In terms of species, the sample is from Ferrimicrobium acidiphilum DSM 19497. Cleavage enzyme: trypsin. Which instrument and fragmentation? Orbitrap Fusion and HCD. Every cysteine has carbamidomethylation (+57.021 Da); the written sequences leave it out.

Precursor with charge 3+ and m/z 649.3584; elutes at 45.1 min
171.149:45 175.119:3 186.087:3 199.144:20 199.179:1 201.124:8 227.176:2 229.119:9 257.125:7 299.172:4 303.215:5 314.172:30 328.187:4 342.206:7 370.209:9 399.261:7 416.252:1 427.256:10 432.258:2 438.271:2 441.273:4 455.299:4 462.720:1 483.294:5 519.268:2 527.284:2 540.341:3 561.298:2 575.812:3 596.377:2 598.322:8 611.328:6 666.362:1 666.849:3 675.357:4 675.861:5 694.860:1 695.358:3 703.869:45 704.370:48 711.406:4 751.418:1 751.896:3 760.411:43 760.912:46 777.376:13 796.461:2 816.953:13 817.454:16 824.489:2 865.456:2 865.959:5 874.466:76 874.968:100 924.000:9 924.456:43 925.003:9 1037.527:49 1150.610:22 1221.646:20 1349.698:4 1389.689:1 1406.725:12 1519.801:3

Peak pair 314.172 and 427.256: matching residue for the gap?
The spacing of 113.084 matches leucine or isoleucine (L/I), whose residue mass is 113.084.

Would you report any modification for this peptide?
None.

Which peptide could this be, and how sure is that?
VVDILGQAILFESEEKR
ID confidence: 99%
Alternative assignments: nothing close

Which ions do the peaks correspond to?
175.119  y1+
303.215  y2+
432.258  y3+
561.298  y4+
777.376  y6+
462.720  y7++
1037.527  y8+
519.268  y8++
1150.610  y9+
575.812  y9++
1221.646  y10+
611.328  y10++
1349.698  y11+
675.357  y11++
1406.725  y12+
703.869  y12++
1519.801  y13+
760.411  y13++
816.953  y14++
874.466  y15++
924.000  y16++
199.144  b2+
314.172  b3+
427.256  b4+
540.341  b5+
796.461  b8+
666.849  y11-NH3++
694.860  y12-H2O++
695.358  y12-NH3++
751.896  y13-NH3++
865.456  y15-H2O++
865.959  y15-NH3++
171.149  a2+
399.261  a4+
186.087  GQ internal
201.124  DI-CO internal
227.176  IL internal
229.119  DI internal
257.125  GQA internal
299.172  LGQ internal
328.187  VDI internal
370.209  LGQA internal
441.273  VDIL internal
675.861  y11++ iso1
704.370  y12++ iso1
760.912  y13++ iso1
817.454  y14++ iso1
874.968  y15++ iso1

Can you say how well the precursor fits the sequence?
The theoretical value, m/z 649.3580, yields a relative error of +0.7 ppm.

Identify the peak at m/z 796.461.
The peak at m/z 796.461 belongs to b8+, i.e. the first 8 residues (VVDILGQA), charge 1+.

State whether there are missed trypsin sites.
The number of missed sites is 1: after K16.

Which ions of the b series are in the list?
b2, b3, b4, b5 and b8.